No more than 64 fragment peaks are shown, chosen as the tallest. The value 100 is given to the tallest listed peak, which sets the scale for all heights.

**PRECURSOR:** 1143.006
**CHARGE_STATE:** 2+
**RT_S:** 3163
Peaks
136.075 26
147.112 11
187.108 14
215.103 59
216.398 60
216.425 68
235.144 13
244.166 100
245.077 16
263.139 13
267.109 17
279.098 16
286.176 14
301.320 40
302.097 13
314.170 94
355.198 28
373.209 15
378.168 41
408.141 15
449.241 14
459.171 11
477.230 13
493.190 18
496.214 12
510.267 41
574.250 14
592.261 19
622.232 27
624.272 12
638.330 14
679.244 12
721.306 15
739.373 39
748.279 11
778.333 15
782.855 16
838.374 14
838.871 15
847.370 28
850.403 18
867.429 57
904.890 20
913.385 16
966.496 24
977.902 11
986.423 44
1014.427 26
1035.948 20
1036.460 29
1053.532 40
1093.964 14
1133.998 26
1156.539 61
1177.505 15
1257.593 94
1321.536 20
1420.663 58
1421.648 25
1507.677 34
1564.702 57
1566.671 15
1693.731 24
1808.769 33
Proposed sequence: VDVYDEGSYTCSVQTQHEPK [very strong, 99%]
Theoretical neutral mass: 2283.9954 Da; Explained intensity: 78%; Bond coverage: 18 of 19; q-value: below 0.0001; Measured neutral mass: 2283.997 Da; Stretches of unproven order: V1-D2
Matched peaks: y1 (147.112); y2 (244.166); y3 (373.209); y4 (510.267); y5 (638.330); y6 (739.373); y7 (867.429); y8 (966.496); y9 (1053.532); y10 (1156.539); y11 (1257.593); y12 (1420.663); y13 (1507.677); y14 (1564.702); y14++ (782.855); y15 (1693.731); y15++ (847.370); y16 (1808.769); y16++ (904.890); y17++ (986.423); y18++ (1035.948); b2 (215.103); b3 (314.170); b4 (477.230); b5 (592.261); b6 (721.306); b7 (778.333); y3-H2O (355.198); y7-NH3 (850.403); y15-H2O++ (838.374); y15-NH3++ (838.871); y17-NH3++ (977.902); b5-H2O (574.250); a2 (187.108); a3 (286.176); a4 (449.241); precursor-H2O++ (1133.998); internal VY-CO (235.144); internal DE (245.077); internal VY (263.139); internal HE (267.109); internal YD (279.098); internal DEG (302.097); internal DVY (378.168); internal YDE (408.141); internal DVYD (493.190); internal TQHE (496.214); imm. Y (136.075)

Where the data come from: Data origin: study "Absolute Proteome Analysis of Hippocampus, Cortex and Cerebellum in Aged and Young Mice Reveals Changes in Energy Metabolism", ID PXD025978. Taxon: Mus musculus. Sample conditions: strain: C57BL/10J; extract: SDS lysate, MED FASP LysC and trypsin digest. The digest was prepared with trypsin. Spectra were recorded on Q Exactive HF using HCD fragmentation.